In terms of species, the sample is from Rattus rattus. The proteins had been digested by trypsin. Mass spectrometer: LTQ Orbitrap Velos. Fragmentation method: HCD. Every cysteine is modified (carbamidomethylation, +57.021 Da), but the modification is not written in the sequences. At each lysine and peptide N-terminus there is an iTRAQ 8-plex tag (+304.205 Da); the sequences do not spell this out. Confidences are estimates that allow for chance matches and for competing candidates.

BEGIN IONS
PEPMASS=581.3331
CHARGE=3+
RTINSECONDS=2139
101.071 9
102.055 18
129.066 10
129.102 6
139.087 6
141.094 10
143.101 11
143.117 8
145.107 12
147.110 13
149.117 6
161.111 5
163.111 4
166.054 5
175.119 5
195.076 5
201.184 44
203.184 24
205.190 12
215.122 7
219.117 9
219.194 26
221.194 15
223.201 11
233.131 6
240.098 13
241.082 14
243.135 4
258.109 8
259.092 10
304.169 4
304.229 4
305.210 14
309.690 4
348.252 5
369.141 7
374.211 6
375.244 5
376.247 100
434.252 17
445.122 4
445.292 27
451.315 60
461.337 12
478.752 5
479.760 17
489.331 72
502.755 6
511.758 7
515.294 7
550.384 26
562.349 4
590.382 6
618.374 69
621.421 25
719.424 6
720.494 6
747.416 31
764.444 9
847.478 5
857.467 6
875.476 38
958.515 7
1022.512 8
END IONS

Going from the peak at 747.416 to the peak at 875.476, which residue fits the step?
That is a gap of 128.060, so it matches glutamine (Q) (residue mass 128.059).

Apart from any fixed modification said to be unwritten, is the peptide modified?
Yes, as follows: oxidation on M6.

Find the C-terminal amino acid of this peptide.
K (lysine).

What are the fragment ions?
- 101.07: immonium Q
- 102.06: immonium E
- 240.10: internal EQ-H2O
- 241.08: internal EE-H2O
- 243.14: internal IE
- 258.11: internal EQ
- 259.09: internal EE
- 305.21: whole tag
- 348.25: a1
- 376.25: b1
- 451.32: y1
- 461.34: a2
- 489.33: b2
- 550.38: y2
- 590.38: a3
- 618.37: b3
- 621.42: y3
- 719.42: a4
- 720.49: y4
- 747.42: b4
- 847.48: a5
- 857.47: b5-H2O
- 875.48: b5
- 958.52: b6-CH4SO
- 1022.51: b6

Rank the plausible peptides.
1) AIEEQM[Oxidation]VAVK (prob. 99%)

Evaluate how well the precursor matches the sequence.
The calculated value is m/z 581.3375, and the resulting error is -7.5 ppm.

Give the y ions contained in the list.
y1, y2, y3 and y4.

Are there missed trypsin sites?
The peptide contains none.